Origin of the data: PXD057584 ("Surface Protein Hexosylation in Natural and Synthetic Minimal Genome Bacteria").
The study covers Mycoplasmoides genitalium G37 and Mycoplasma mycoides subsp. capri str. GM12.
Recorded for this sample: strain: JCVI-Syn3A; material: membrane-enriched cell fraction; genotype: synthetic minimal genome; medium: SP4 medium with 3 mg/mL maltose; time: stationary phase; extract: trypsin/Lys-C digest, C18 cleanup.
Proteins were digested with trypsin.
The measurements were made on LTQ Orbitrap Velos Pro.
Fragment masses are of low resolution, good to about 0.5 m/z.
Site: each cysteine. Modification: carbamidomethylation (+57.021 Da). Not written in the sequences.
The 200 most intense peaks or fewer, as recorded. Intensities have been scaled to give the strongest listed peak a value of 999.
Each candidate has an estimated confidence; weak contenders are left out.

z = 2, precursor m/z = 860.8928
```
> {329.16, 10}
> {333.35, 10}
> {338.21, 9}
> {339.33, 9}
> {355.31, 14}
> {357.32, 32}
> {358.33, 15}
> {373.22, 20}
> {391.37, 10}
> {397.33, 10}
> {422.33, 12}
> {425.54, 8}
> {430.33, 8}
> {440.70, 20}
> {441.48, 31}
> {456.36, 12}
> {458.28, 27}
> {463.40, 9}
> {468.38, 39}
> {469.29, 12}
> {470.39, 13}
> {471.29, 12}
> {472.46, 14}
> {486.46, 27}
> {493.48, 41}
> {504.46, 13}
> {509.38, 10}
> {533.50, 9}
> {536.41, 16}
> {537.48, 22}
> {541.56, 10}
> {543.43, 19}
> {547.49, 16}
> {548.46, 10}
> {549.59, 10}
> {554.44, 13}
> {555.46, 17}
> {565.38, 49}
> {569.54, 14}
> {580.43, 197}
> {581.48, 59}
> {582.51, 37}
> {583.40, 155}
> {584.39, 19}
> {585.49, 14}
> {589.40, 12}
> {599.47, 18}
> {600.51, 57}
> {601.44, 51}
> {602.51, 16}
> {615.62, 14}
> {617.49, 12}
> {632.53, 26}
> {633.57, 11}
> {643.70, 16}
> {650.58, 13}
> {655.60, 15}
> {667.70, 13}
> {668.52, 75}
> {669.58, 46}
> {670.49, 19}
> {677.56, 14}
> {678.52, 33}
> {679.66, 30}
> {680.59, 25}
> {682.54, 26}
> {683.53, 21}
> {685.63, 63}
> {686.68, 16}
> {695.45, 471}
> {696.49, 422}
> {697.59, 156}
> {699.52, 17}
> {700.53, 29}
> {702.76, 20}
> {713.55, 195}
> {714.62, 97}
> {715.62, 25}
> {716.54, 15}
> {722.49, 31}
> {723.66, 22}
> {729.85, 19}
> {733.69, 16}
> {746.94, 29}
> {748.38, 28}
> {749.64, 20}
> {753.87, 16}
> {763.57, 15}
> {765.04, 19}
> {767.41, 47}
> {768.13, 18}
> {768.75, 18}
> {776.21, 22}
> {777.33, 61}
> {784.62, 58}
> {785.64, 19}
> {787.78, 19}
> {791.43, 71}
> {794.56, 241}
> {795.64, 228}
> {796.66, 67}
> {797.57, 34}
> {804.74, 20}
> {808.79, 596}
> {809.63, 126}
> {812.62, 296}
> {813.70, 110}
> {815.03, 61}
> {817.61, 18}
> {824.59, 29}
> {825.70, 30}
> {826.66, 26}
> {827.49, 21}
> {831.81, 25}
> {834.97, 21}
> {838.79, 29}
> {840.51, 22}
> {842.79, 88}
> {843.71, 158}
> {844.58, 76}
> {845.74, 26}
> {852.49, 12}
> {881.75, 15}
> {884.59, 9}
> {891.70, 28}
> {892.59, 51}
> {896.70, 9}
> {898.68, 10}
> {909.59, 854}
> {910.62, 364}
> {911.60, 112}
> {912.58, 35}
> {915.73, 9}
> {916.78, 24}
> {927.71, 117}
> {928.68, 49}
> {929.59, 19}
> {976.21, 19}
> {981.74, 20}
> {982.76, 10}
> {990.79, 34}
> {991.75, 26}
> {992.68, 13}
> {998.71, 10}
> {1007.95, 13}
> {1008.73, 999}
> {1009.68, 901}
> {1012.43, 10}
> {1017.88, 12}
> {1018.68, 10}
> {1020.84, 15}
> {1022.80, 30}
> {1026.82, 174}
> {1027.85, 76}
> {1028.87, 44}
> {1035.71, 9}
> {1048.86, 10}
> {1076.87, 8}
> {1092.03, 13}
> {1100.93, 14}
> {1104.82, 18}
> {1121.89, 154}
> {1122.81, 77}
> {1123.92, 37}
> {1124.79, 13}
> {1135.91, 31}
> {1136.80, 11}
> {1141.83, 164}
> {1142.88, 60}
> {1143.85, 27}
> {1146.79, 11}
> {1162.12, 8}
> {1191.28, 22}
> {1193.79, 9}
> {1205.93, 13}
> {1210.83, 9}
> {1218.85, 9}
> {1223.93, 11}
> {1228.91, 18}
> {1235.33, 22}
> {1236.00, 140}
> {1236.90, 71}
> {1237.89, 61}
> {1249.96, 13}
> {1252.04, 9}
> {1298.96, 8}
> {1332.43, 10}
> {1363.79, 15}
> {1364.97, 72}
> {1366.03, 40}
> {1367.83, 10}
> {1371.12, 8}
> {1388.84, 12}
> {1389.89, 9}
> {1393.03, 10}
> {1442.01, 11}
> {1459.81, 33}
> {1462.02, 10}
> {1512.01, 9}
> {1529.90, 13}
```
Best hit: LGGEENIVDVDSCASR
Confidence: 99%
PTMs: only the fixed ones | Formula: C68H113N21O29S | Theoretical neutral mass: 1719.7734 Da | Error: -1.4 ppm | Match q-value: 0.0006 | Order not shown by the fragments: L1-E4, C13-A14, S15-R16
Ion assignments: 493.48 = y4, 580.43 = y5, 695.45 = y6, 794.56 = y7, 909.59 = y8, 1008.73 = y9, 1121.89 = y10, 357.32 = b4, 486.46 = b5, 600.51 = b6, 713.55 = b7, 812.62 = b8, 927.71 = b9, 1026.82 = b10, 1141.83 = b11, 1459.81 = b14, 678.52 = y6-NH3, 892.59 = y8-NH3, 468.38 = b5-H2O, 583.40 = b6-NH3, 685.63 = a7, 784.62 = a8, 469.29 = b5-H2O M+1, 581.48 = y5 M+1, 584.39 = b6-NH3 M+1, 714.62 = b7 M+1, 813.70 = b8 M+1, 910.62 = y8 M+1, 928.68 = b9 M+1, 1027.85 = b10 M+1, 1122.81 = y10 M+1, 1142.88 = b11 M+1